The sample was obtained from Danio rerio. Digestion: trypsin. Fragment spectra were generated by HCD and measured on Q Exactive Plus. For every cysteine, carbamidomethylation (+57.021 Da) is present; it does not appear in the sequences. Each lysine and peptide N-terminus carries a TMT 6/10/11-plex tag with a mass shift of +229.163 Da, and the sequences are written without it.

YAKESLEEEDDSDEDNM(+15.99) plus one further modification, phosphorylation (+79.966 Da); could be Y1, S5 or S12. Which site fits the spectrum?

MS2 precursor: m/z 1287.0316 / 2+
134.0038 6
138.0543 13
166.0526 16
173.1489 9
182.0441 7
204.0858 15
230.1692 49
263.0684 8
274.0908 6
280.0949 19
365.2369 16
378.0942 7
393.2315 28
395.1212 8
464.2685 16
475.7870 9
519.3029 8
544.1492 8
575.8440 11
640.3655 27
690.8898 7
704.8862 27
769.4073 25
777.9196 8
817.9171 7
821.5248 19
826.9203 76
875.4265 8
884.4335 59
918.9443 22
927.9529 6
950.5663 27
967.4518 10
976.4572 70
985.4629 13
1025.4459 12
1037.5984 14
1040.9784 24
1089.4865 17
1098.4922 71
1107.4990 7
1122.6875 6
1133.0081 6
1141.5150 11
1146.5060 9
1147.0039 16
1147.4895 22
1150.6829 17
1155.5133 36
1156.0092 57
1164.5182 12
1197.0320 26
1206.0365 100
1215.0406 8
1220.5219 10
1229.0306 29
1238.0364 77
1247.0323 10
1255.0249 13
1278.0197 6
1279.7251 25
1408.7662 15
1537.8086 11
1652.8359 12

The site of modification is S12; the peptide is YAKESLEEEDDS(+79.97)DEDNM(+15.99). Take b8++ at 704.8862, b10++ at 826.9203 and b11++ at 884.4335: this evidence fits S12 and not S5. b1+ at 393.2315, b10++ at 826.9203 and b11++ at 884.4335 can be explained by S12 but not by Y1.

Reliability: almost certain
Marked peaks: y1+ 166.0526, whole tag 230.1692, y2-NH3+ 263.0684, y2+ 280.0949, a1+ 365.2369, y3-NH3+ 378.0942, b1+ 393.2315, y3+ 395.1212, b2+ 464.2685, b8++ 704.8862, b9++ 769.4073, b10-H2O++ 817.9171, b3+ 821.5248, b10++ 826.9203, b11-H2O++ 875.4265, b11++ 884.4335, b12-H3PO4++ 918.9443, b4+ 950.5663, b13-H3PO4++ 976.4572, b13++ 1025.4459, b5+ 1037.5984, b14-H3PO4++ 1040.9784, b15-H3PO4++ 1098.4922, a6+ 1122.6875, b15++ 1147.4895, b6+ 1150.6829, b16-H3PO4++ 1155.5133, b16-H3PO4++ isotope 1156.0092, precursor-H3PO4++ 1238.0364, precursor-CH4SO++ 1255.0249, precursor-H2O++ 1278.0197, b7+ 1279.7251, b8+ 1408.7662, b9+ 1537.8086, b10+ 1652.8359